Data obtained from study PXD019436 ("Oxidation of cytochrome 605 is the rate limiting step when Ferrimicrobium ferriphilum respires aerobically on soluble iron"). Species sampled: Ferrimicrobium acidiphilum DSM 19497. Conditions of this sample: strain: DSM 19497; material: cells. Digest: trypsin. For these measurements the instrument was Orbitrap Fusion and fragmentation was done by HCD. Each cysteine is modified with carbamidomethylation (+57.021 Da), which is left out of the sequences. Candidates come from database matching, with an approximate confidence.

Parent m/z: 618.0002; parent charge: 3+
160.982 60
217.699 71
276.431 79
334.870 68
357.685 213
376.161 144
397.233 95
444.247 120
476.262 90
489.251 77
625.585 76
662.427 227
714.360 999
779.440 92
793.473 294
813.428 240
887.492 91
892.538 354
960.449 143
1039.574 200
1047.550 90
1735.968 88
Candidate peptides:
1. ATEIDALVANFGGSFIVK (60%)
2. other (40%)
Measured neutral mass: 1850.979 Da
Peaks accounted for: 376.16 is int(NFGG), 714.36 is b7, 813.43 is b8, 1039.57 is y10